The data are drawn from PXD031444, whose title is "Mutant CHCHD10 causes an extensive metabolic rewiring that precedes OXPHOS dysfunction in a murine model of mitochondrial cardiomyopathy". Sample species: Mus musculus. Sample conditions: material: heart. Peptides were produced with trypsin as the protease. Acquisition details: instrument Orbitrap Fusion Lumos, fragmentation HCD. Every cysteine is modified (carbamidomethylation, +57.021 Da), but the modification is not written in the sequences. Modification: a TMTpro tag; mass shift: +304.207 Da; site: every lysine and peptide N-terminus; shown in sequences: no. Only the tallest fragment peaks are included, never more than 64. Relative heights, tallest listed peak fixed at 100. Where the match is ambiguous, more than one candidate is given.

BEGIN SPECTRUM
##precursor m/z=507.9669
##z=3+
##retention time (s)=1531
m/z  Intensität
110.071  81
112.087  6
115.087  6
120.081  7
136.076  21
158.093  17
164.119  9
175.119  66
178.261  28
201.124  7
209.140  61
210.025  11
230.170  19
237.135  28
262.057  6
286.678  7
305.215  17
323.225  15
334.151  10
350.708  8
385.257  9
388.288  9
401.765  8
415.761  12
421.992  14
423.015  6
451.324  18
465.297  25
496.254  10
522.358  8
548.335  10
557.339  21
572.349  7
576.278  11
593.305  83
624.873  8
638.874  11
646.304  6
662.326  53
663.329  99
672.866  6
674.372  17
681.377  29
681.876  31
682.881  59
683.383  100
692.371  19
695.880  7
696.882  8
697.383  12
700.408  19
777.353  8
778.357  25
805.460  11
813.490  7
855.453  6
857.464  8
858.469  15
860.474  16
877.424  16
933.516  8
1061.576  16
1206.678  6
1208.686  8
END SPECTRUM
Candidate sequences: {"RQQLVPSYAR": 0.99}
Modified residues: only the fixed ones
Mass error: +2.7 ppm
Matched intensity: 31%
Order not fixed by the main ion series: none
Labelled peaks:
112.087 → imm R-NH3
136.076 → imm Y
158.093 → y1-NH3
175.119 → y1
286.678 → b2-NH3 2+
305.215 → intact tag
350.708 → b3-NH3 2+
415.761 → b4 2+
465.297 → b5 2+
496.254 → y4
548.335 → b7-H2O 2+
557.339 → b7 2+
572.349 → b2-NH3
576.278 → y5-NH3
593.305 → y5
638.874 → b8 2+
692.371 → y6
700.408 → b3-NH3
805.460 → y7
813.490 → b4-NH3
933.516 → y8
1061.576 → y9